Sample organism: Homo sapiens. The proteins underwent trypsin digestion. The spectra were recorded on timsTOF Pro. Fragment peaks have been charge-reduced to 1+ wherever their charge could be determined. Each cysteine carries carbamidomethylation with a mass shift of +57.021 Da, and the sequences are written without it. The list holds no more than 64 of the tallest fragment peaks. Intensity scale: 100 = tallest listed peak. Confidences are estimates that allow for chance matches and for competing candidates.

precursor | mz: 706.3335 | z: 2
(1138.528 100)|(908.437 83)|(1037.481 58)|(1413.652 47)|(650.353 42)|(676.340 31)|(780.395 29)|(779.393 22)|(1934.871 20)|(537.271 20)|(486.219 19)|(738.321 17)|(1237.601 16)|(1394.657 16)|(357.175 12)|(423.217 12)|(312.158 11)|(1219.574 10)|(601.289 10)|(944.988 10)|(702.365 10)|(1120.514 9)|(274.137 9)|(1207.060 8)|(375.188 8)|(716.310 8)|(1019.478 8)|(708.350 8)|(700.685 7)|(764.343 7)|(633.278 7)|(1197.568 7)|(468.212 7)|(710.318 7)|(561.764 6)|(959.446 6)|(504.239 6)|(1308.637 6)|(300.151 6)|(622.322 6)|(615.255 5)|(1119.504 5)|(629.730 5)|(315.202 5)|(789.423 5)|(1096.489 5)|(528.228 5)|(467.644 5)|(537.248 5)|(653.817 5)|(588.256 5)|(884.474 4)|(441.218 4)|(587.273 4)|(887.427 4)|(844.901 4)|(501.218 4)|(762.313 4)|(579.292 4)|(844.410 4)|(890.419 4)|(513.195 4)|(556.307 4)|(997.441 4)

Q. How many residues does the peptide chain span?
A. Number of residues: 12.

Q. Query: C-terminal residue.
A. K, that is, lysine.

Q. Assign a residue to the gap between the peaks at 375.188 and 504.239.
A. gap=129.051; residue=glutamate (E); residue mass=129.043

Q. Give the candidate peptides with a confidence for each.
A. {"SSVTEEELNFEK": 0.99}

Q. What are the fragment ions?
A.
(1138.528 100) y9|(908.437 83) y7|(1037.481 58) y8|(1413.652 47) none|(650.353 42) y5|(676.340 31) none|(780.395 29) none|(779.393 22) y6|(1934.871 20) none|(537.271 20) y4|(486.219 19) b5-18|(738.321 17) none|(1237.601 16) y10|(1394.657 16) none|(357.175 12) b4-18|(423.217 12) y3|(312.158 11) none|(1219.574 10) y10-18|(601.289 10) none|(944.988 10) none|(702.365 10) none|(1120.514 9) y9-18|(274.137 9) b3|(1207.060 8) none|(375.188 8) b4|(716.310 8) none|(1019.478 8) y8-18|(708.350 8) none|(700.685 7) none|(764.343 7) none|(633.278 7) b6|(1197.568 7) none|(468.212 7) none|(710.318 7) none|(561.764 6) none|(959.446 6) none|(504.239 6) b5|(1308.637 6) none|(300.151 6) none|(622.322 6) none|(615.255 5) b6-18|(1119.504 5) b10-17|(629.730 5) none|(315.202 5) none|(789.423 5) none|(1096.489 5) none|(528.228 5) none|(467.644 5) none|(537.248 5) none|(653.817 5) y11-18(2+)|(588.256 5) none|(884.474 4) none|(441.218 4) none|(587.273 4) none|(887.427 4) none|(844.901 4) none|(501.218 4) internal EEEL|(762.313 4) b7|(579.292 4) none|(844.410 4) none|(890.419 4) y7-18|(513.195 4) none|(556.307 4) none|(997.441 4) none

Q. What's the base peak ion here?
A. m/z 1138.528 is y9: the last 9 residues (TEEELNFEK), charge 1+.

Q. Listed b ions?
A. b3, b4, b5, b6 and b7.

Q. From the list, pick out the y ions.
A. y3, y4, y5, y6, y7, y8, y9 and y10.

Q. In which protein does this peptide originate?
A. Cytoplasmic protein NCK2 (NCK2, O43639), residues 207 to 218.